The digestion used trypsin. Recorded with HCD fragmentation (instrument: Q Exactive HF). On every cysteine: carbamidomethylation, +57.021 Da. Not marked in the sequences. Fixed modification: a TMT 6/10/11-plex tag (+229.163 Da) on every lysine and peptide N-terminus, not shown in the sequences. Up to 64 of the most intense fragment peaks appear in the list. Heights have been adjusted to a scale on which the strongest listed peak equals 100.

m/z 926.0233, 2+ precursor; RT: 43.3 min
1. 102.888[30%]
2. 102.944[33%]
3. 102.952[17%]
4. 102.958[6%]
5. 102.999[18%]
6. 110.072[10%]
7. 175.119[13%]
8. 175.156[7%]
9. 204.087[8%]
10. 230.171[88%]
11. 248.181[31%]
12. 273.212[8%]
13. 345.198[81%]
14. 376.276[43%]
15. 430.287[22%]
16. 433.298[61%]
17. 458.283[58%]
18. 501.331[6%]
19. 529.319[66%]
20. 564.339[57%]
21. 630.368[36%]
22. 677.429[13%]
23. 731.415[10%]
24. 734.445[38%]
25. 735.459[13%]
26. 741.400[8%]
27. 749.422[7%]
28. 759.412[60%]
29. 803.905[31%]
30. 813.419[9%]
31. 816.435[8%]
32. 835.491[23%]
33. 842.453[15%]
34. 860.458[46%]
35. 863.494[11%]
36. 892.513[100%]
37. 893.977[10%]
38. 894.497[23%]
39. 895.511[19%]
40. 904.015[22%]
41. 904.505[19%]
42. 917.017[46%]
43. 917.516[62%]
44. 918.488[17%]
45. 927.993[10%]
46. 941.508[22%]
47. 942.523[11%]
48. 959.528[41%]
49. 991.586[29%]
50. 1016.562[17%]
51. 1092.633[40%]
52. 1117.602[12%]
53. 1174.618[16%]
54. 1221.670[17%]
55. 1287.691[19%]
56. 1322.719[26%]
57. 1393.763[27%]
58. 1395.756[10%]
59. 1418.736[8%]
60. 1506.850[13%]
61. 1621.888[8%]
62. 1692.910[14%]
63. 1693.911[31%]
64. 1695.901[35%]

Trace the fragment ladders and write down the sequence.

Taking the precursor at m/z 926.0233 with its charge of 2+, we get a neutral mass of 1850.032 Da.

y ions: C-terminus first, starting mass water plus a proton (19.018):
y1 376.276: +357.258 = K(+229.16)
y2 433.298: +57.022 = G
y3 564.339: +131.041 = M
y4 677.429: +113.090 = L/I
y5 734.445: +57.016 = G
y6 835.491: +101.046 = T
y7 892.513: +57.022 = G
y8 991.586: +99.073 = V
y9 1092.633: +101.047 = T
y10 1221.670: +129.037 = E
y11 1322.719: +101.049 = T
y12 1393.763: +71.044 = A
y13 1506.850: +113.087 = L/I
From the last y ion to the whole peptide (MH+): 344.19 = D with the terminal +229.16

b series, read from the N-terminus, starting from a proton (1.007):
b1 345.198: +344.191 = D with the terminal +229.16
b2 458.283: +113.085 = L/I
b3 529.319: +71.036 = A
b4 630.368: +101.049 = T
b5 759.412: +129.044 = E
b6 860.458: +101.046 = T
b7 959.528: +99.070 = V
b9 1117.602: +158.074 = a gap that fits A + S, or G + T (order open)
b10 1174.618: +57.016 = G
b11 1287.691: +113.073 = L/I
b12 1418.736: +131.045 = M
Last b -> MH+ - H2O (whole peptide): 414.29 = a gap that fits G + K(+229.16) (order open)

Assigned peptide DIATETVGTGIMGK, theoretical mass 1850.022 Da. The mass differences alone cannot distinguish L from I.

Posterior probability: 99%
Peak labels: y(7) = 892.513, intact tag = 230.171, b(1) = 345.198, b(3) = 529.319, precursor-NH3++ = 917.516, y(2) = 433.298, b(5) = 759.412, b(2) = 458.283, y(3) = 564.339, b(6) = 860.458, precursor-H2O++ = 917.017, y(1) = 376.276, b(7) = 959.528, y(9) = 1092.633, y(5) = 734.445, b(4) = 630.368, y(8) = 991.586, y(12) = 1393.763, y(11) = 1322.719, y(6) = 835.491, b(7)-H2O = 941.508, a(2) = 430.287, b(11) = 1287.691, y(10) = 1221.670, b(10) = 1174.618, b(6)-H2O = 842.453, y(13) = 1506.850, y(4) = 677.429, b(9) = 1117.602, a(5) = 731.415, b(12) = 1418.736, b(5)-H2O = 741.400, a(3) = 501.331